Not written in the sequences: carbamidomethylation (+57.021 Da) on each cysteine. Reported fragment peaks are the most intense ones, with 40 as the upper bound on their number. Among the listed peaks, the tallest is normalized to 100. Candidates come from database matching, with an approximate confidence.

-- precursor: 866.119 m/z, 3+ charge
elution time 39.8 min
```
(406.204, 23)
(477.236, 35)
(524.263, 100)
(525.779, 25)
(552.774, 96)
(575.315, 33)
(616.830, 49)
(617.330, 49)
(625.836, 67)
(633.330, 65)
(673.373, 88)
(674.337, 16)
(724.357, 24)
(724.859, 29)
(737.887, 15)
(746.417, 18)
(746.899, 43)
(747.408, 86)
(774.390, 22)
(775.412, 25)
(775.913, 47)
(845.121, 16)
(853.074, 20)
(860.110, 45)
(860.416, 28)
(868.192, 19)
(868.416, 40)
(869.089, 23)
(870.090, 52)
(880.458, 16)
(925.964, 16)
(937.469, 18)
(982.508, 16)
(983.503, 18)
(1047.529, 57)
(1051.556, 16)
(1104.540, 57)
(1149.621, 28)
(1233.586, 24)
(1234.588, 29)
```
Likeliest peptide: GISHIDNISLVTLEGPGM(ox)IGVAGSSR [90%]
Calculated monoisotopic mass: 2595.3327 Da | Matched intensity: 73%
Labelled peaks: 406.204 -> y4; 477.236 -> y5; 524.263 -> y11++; 525.779 -> b10++; 552.774 -> y12++; 575.315 -> b11++; 616.830 -> b12-H2O++; 617.330 -> b12-NH3++; 625.836 -> b12++; 633.330 -> y7; 673.373 -> b13-H2O++; 724.357 -> y15++; 724.859 -> y15++ iso1; 737.887 -> b14-H2O++; 746.417 -> y8; 746.899 -> b14++; 775.412 -> b15++; 860.110 -> p-H2O+++; 925.964 -> b18++; 937.469 -> b9; 982.508 -> b19++; 1047.529 -> y11; 1051.556 -> b21-H2O++; 1104.540 -> y12; 1149.621 -> b11; 1233.586 -> y13; 1234.588 -> y13 iso1

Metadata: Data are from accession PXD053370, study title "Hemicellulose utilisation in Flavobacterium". The sample material stems from Flavobacterium sp. F52. Sample conditions: material: whole cells; medium: minimal A medium with glucose. Digestion of the proteins employed trypsin. Spectra from Orbitrap Fusion.